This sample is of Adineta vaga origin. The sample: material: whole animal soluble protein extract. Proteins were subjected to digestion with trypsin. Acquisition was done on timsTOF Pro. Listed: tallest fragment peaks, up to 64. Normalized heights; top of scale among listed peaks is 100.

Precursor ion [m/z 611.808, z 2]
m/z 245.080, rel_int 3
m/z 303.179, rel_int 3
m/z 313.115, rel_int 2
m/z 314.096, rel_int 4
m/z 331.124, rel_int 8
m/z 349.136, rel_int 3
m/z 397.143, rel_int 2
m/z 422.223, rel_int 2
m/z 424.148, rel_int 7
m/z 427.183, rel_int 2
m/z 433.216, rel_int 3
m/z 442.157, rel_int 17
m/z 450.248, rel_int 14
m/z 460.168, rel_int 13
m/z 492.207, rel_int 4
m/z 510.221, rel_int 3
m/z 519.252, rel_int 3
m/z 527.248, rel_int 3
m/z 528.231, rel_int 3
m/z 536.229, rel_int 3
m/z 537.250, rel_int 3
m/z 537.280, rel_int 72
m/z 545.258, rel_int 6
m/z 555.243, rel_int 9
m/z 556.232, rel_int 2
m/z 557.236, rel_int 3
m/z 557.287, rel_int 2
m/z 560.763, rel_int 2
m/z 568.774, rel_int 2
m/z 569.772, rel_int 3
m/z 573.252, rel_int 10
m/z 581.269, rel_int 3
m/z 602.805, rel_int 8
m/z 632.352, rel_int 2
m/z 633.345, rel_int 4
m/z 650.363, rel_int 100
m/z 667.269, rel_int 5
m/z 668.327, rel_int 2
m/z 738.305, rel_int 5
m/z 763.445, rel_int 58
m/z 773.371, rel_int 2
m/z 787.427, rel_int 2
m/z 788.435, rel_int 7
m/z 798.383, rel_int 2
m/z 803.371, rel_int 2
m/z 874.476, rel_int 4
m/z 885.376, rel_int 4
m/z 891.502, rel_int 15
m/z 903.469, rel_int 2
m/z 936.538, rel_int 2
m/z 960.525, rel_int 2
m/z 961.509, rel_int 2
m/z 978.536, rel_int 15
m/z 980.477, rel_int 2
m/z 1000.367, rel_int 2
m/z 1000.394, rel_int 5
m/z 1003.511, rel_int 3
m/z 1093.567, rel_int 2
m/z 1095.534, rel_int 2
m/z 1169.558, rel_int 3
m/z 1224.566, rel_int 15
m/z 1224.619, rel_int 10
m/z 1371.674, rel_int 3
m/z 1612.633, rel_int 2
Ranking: {"EDSQLISFGAR": "firm, 99%"}
PTMs: none | Elemental formula: C52H83N15O19 | Theoretical neutral mass: 1221.5990 Da | Observed mass: 1221.601 Da | Order not fixed by the main ion series: G9-R11
What each peak is:
m/z 245.080, rel_int 3, label b2
m/z 303.179, rel_int 3, label y3
m/z 313.115, rel_int 2, label internal DSQ-H2O
m/z 314.096, rel_int 4, label b3-H2O
m/z 331.124, rel_int 8, label internal DSQ
m/z 349.136, rel_int 3, label unknown
m/z 397.143, rel_int 2, label unknown
m/z 422.223, rel_int 2, label unknown
m/z 424.148, rel_int 7, label unknown
m/z 427.183, rel_int 2, label unknown
m/z 433.216, rel_int 3, label y4-NH3
m/z 442.157, rel_int 17, label b4-H2O
m/z 450.248, rel_int 14, label y4
m/z 460.168, rel_int 13, label b4
m/z 492.207, rel_int 4, label unknown
m/z 510.221, rel_int 3, label unknown
m/z 519.252, rel_int 3, label unknown
m/z 527.248, rel_int 3, label unknown
m/z 528.231, rel_int 3, label unknown
m/z 536.229, rel_int 3, label unknown
m/z 537.250, rel_int 3, label unknown
m/z 537.280, rel_int 72, label y5
m/z 545.258, rel_int 6, label a5
m/z 555.243, rel_int 9, label b5-H2O
m/z 556.232, rel_int 2, label b5-NH3
m/z 557.236, rel_int 3, label unknown
m/z 557.287, rel_int 2, label unknown
m/z 560.763, rel_int 2, label unknown
m/z 568.774, rel_int 2, label unknown
m/z 569.772, rel_int 3, label unknown
m/z 573.252, rel_int 10, label b5
m/z 581.269, rel_int 3, label unknown
m/z 602.805, rel_int 8, label precursor-H2O(2+)
m/z 632.352, rel_int 2, label y6-H2O
m/z 633.345, rel_int 4, label y6-NH3
m/z 650.363, rel_int 100, label y6
m/z 667.269, rel_int 5, label unknown
m/z 668.327, rel_int 2, label b6-H2O
m/z 738.305, rel_int 5, label unknown
m/z 763.445, rel_int 58, label y7
m/z 773.371, rel_int 2, label b7
m/z 787.427, rel_int 2, label unknown
m/z 788.435, rel_int 7, label unknown
m/z 798.383, rel_int 2, label unknown
m/z 803.371, rel_int 2, label unknown
m/z 874.476, rel_int 4, label y8-NH3
m/z 885.376, rel_int 4, label unknown
m/z 891.502, rel_int 15, label y8
m/z 903.469, rel_int 2, label unknown
m/z 936.538, rel_int 2, label unknown
m/z 960.525, rel_int 2, label y9-H2O
m/z 961.509, rel_int 2, label y9-NH3
m/z 978.536, rel_int 15, label y9
m/z 980.477, rel_int 2, label unknown
m/z 1000.367, rel_int 2, label unknown
m/z 1000.394, rel_int 5, label unknown
m/z 1003.511, rel_int 3, label unknown
m/z 1093.567, rel_int 2, label y10
m/z 1095.534, rel_int 2, label unknown
m/z 1169.558, rel_int 3, label unknown
m/z 1224.566, rel_int 15, label unknown
m/z 1224.619, rel_int 10, label unknown
m/z 1371.674, rel_int 3, label unknown
m/z 1612.633, rel_int 2, label unknown